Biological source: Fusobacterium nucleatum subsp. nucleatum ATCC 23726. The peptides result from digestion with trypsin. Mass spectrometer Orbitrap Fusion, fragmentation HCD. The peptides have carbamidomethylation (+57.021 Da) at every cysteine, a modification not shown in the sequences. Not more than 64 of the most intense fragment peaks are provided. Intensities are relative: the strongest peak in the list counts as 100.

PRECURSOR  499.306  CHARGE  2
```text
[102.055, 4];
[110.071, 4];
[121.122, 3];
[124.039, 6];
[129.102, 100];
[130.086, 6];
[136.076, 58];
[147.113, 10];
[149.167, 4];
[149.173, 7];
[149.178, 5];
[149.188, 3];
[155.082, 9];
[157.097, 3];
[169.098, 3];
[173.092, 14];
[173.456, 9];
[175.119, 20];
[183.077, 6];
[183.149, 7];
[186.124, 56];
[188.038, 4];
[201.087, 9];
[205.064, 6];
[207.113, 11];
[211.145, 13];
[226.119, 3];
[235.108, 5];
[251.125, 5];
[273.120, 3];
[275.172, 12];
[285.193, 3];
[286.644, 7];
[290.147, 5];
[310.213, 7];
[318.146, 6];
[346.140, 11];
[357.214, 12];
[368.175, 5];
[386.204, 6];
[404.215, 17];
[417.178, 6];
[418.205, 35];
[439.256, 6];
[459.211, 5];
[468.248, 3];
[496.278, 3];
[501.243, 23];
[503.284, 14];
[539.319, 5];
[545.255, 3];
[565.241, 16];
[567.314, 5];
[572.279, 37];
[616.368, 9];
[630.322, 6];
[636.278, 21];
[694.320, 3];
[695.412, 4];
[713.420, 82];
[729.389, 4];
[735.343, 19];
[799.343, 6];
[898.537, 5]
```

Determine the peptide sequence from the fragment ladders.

For the precursor at m/z 499.306 in charge state 2+, the neutral mass is 996.597 Da.

The y ions, taken from the C-terminus, build up from water plus a proton (19.018):
y1 147.113: +128.095 = K
y ion 275.172: +128.059 = a gap that may be Q, or A + G (this step gives no order)
y ion 404.215: +129.043 = E
y ion 503.284: +99.069 = V
y ion 616.368: +113.084 = L/I
y ion 713.420: +97.052 = P
y ion 898.537: +185.117 = a gap that may be G + K (this step gives no order)
Gap from the last y ion to MH+: 99.07 = V

Take a proton (1.007) as the start and read the b series from the N-terminus:
b ion 157.097: +156.090 = a gap that may be R, or G + V (this step gives no order)
b ion 285.193: +128.096 = K

Given the precursor mass, the b ion at 157.097 and the y ion at 898.537 break bonds that are 57.02 apart: G

What the steps support is VGKPLVE<gap 128.059>K; they leave the rest open. Each L may be isoleucine.

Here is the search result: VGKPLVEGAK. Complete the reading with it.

- GA: calculated 128.059, observed 128.059
Peptide mass: 996.597 Da (calculated).

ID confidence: near certain, 99%
Assigned peaks: imm. E = 102.055, a2 = 129.102, y1-NH3 = 130.086, y1 = 147.113, b2 = 157.097, y3 = 275.172, b3 = 285.193, int. PLV = 310.213, y7 2+ = 357.214, y4-H2O = 386.204, y4 = 404.215, int. PLVE = 439.256, int. PLVEG = 496.278, y5 = 503.284, int. PLVEGA = 567.314, y6 = 616.368, y7-H2O = 695.412, y7 = 713.420, y9 = 898.537